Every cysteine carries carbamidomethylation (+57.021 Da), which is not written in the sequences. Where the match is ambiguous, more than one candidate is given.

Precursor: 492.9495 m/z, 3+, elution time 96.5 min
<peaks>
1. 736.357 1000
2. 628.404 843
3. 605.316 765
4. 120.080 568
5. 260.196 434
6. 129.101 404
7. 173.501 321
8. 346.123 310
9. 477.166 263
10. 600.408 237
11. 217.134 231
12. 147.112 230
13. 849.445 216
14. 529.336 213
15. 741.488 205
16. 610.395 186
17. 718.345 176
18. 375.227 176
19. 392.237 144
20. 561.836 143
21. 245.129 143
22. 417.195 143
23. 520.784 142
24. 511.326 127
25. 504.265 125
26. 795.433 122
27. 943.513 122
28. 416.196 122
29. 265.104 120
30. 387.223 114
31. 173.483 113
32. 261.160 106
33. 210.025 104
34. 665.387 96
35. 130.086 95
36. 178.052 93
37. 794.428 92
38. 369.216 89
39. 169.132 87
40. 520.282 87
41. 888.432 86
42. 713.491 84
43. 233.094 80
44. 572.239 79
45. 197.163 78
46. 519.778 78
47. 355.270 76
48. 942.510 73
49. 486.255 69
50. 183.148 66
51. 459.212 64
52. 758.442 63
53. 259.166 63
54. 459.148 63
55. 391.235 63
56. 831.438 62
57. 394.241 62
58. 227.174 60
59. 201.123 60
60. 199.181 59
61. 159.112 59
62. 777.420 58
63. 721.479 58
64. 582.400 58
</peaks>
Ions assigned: y1-H2O at 129.101; y1-NH3 at 130.086; y1 at 147.112; b3-H2O++ at 169.132; int II-CO at 199.181; int IS at 201.123; int II at 227.174; int MT at 233.094; y2 at 260.196; int TED at 346.123; b3 at 355.270; y3 at 375.227; int ISSV at 387.223; int TEDI at 459.212; int MTED at 477.166; y4-H2O at 486.255; y4 at 504.265; b5-H2O at 511.326; b5 at 529.336; a6 at 600.408; y5 at 605.316; b6-H2O at 610.395; b6 at 628.404; a7 at 713.491; y6-H2O at 718.345; y6 at 736.357; b7 at 741.488; y7-H2O at 831.438; y7 at 849.445
First choice: KIISSVIMTEDIK
How sure: 0.99
Modified residues: none
Theoretical neutral mass: 1475.8269 Da
Mass error: -0.2 ppm
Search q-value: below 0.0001
From protein: Eukaryotic translation initiation factor 4 gamma 1 (Eif4g1, Q6NZJ6)
Protein's organism: Mus musculus

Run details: This one is from Mus musculus. The protease here was trypsin. How were the spectra acquired? On Orbitrap Fusion Lumos, using HCD.